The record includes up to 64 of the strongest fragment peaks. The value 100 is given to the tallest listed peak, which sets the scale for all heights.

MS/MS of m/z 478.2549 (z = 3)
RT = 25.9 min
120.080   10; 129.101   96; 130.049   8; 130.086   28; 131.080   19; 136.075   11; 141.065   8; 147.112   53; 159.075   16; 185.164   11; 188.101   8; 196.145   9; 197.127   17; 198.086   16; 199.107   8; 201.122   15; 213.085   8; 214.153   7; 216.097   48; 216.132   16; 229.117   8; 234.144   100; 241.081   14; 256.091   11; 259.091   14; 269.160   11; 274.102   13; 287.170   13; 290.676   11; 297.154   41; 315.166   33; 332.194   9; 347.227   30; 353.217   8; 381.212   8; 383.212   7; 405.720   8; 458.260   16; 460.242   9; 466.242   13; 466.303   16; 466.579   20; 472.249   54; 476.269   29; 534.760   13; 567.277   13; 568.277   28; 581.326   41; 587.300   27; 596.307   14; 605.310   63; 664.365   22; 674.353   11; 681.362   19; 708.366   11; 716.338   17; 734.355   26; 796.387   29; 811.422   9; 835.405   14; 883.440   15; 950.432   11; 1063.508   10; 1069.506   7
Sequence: QLKLDTEEEISK 99%
Mods: none
Chemical formula: C61H105N15O24
Theoretical neutral mass: 1431.7457 Da
Matched intensity: 59%
Backbone bonds with an ion: 10 of 11
Species: Caenorhabditis elegans
Residues the ladder does not order: Q1-L2
Labelled peaks: 129.101 (y1-H2O) | 130.086 (y1-NH3) | 147.112 (y1) | 201.122 (int(IS)) | 214.153 (a2) | 216.132 (y2-H2O) | 229.117 (int(LD)) | 234.144 (y2) | 241.081 (int(EE-H2O)) | 259.091 (int(EE)) | 290.676 (b5-H2O++) | 347.227 (y3) | 353.217 (b3-NH3) | 405.720 (b7-H2O++) | 458.260 (y4-H2O) | 466.303 (b4-NH3) | 472.249 (parent-H2O+++) | 476.269 (y4) | 534.760 (b9-H2O++) | 581.326 (b5-NH3) | 587.300 (y5-H2O) | 596.307 (y10++) | 605.310 (y5) | 716.338 (y6-H2O) | 734.355 (y6) | 811.422 (b7-NH3) | 835.405 (y7) | 950.432 (y8) | 1063.508 (y9) | 1069.506 (b9-NH3)

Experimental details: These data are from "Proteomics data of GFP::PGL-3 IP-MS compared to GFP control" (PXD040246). In terms of species, the sample is from Caenorhabditis elegans. Recorded for this sample: material: embryos; treatment: heat stress (26 °C); extract: GFP-Trap immunoprecipitation. Proteolysis was carried out with trypsin. The spectra come from Orbitrap Exploris 480, and fragmentation was by HCD.